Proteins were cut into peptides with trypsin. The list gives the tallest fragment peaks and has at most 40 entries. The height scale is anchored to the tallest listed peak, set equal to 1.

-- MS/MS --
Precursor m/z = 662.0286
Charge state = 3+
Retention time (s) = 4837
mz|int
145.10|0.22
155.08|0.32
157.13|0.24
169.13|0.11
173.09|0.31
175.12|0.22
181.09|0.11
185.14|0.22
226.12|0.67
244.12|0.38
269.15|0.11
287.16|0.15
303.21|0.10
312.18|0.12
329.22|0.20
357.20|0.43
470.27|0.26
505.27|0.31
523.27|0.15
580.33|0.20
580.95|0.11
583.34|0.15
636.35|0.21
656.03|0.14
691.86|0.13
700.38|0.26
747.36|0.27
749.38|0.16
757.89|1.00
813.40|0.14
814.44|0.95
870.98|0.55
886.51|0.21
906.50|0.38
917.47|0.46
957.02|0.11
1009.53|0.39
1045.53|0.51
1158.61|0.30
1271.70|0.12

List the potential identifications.
ATALLDQLLQGLGEEEKR
Match probability: 0.99

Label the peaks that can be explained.
- a2+, 145.10
- b2-H2O+, 155.08
- b2+, 173.09
- y1+, 175.12
- b3-H2O+, 226.12
- y2+, 303.21
- y9++, 523.27
- y11++, 636.35
- precursor-H2O+++, 656.03
- y12-NH3++, 691.86
- y12++, 700.38
- y6+, 747.36
- y13-NH3++, 749.38
- y13++, 757.89
- y14++, 814.44
- y15++, 870.98
- y16++, 906.50
- y8+, 917.47
- y17++, 957.02
- y9+, 1045.53
- y10+, 1158.61
- y11+, 1271.70

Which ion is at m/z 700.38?
That peak, m/z 700.38, is y12++: the last 12 residues (QLLQGLGEEEKR), charge 2+.

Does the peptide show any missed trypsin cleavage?
1 found, after K17.